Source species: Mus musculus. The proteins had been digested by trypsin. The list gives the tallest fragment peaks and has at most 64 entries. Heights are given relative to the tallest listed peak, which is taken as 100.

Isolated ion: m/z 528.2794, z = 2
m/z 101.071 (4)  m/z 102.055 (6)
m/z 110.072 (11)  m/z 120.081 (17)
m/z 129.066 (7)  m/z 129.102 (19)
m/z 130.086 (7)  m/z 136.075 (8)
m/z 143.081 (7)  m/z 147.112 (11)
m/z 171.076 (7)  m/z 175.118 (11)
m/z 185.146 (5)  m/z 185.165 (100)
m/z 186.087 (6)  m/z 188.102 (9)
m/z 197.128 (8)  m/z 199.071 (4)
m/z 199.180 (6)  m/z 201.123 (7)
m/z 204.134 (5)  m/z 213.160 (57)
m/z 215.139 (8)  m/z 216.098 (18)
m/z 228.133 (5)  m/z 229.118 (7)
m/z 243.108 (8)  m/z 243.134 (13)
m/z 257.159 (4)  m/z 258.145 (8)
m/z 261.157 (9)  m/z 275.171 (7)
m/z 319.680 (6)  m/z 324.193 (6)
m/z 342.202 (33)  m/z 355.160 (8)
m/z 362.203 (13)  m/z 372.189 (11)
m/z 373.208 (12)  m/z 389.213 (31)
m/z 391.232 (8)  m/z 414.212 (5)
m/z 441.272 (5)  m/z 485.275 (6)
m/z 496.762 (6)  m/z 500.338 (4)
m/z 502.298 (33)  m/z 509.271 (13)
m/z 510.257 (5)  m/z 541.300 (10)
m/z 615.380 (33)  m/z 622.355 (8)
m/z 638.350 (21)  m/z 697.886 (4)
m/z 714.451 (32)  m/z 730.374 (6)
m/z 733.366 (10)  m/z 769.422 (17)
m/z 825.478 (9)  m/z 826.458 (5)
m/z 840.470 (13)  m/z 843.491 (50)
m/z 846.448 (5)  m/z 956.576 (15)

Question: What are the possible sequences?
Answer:
* NTAFLFTGGK: near certain

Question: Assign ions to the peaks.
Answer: y1-H2O 129.10; b2 216.10; imm(F) 120.08; y7 769.42; y4 362.20; y5 509.27; y1 147.11; a2 188.10; y3 261.16; y6 622.36; y1-NH3 130.09; y2 204.13; b2-NH3 199.07
Looks chimeric with: VLEVLLNQK, 2+, precursor 528.33. Ions: b2 213.16; y2 275.17; b3 342.20; y3 389.21; b4 441.27; y4 502.30; y5 615.38; y6 714.45; y7 843.49; y8 956.58